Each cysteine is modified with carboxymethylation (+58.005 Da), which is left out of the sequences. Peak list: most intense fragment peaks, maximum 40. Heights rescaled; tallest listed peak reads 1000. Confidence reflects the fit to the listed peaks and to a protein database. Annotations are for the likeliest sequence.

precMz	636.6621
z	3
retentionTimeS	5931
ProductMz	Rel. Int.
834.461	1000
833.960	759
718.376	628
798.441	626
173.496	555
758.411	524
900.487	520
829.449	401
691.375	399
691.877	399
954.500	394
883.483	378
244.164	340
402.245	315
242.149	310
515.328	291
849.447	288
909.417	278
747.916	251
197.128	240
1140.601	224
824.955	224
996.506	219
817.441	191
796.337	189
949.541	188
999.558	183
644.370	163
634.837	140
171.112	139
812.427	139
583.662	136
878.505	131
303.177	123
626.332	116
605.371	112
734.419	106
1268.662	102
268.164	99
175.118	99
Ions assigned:
m/z 175.118: y1 +R
m/z 303.177: y2 +Q
m/z 402.245: y3 +V
m/z 515.328: y4 +I
m/z 644.370: y5 +E
m/z 758.411: y6 +N
m/z 829.449: y7 +A
m/z 900.487: y8 +A
m/z 999.558: y9 +V
m/z 796.337: b7
m/z 909.417: b8 +L
m/z 812.427: y7-17
Proposed peptide: YSSTEEVLVAANEIVQR
P(correct): 99%
Other candidates: none in contention
Elemental formula: C82H134N22O30
Explained intensity: 27%
Order taken from the database: Y1-V7
Likely co-fragmented peptide: AAVATLLQSVHVPEFTPK [z=3] - b3 242.149, y2 244.164, y6 718.376, y7 817.441, y8 954.500, y10 1140.601, y11 1268.662

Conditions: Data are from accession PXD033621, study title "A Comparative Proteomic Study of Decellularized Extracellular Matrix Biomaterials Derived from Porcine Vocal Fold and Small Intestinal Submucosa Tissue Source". Sample origin: Sus scrofa. Recorded for this sample: material: small intestinal submucosa; treatment: decellularized (commercial). Peptides were generated by digestion with trypsin. Which instrument? Orbitrap Fusion.